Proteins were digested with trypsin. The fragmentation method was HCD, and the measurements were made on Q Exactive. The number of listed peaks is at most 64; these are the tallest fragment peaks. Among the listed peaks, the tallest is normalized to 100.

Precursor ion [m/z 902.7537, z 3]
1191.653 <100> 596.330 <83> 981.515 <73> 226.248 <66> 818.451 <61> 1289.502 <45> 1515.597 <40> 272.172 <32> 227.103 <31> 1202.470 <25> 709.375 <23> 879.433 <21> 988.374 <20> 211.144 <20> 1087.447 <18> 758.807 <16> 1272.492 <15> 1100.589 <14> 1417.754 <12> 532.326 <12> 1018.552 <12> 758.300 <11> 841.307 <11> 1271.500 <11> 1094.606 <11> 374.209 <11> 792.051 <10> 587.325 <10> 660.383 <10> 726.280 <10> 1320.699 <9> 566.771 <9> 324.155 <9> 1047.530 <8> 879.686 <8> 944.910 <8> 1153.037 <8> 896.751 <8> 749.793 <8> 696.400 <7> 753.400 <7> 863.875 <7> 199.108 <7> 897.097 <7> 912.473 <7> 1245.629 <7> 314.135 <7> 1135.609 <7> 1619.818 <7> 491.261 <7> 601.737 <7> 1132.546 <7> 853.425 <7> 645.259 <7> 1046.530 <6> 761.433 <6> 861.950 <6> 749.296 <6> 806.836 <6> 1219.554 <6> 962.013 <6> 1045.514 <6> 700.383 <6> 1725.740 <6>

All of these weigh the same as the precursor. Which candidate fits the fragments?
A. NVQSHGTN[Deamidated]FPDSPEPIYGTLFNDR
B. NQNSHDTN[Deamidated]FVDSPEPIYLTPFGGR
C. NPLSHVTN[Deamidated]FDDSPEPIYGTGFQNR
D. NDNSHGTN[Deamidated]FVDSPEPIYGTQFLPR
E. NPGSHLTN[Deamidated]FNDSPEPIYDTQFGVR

Candidate D. b and y ions with a match: 0 for A, 1 for B, 0 for C, 27 for D and 1 for E.

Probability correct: 85%
Competing matches: N[Deamidated]DNSHGTNFVDSPEPIYGTQFLPR (confidence 5%); NDN[Deamidated]SHGTNFVDSPEPIYGTQFLPR (confidence 5%)
Labelled peaks, assuming the first:
y10: 1191.653
y10^2: 596.330
y8: 981.515
y7: 818.451
b12: 1289.502
b14: 1515.597
y2: 272.172
internal-PE: 227.103
b11: 1202.470
y12^2: 709.375
b9: 988.374
internal-PI: 211.144
b10: 1087.447
b14^2 isotope: 758.807
b12-17: 1272.492
y12: 1417.754
y4: 532.326
b14^2: 758.300
b8: 841.307
b12-18: 1271.500
y9: 1094.606
internal-PIY: 374.209
y10-18^2: 587.325
y5: 660.383
b7: 726.280
y11: 1320.699
internal-PEP: 324.155
b17^2: 944.910
precursor-18^3: 896.751
b14-17^2: 749.793
internal-PE-28: 199.108
internal-SPE: 314.135
y14: 1619.818
y8^2: 491.261
b11^2: 601.737
b12^2: 645.259
y6: 761.433
b14-18^2: 749.296
b15^2: 806.836
y12-18^2: 700.383
b16: 1725.740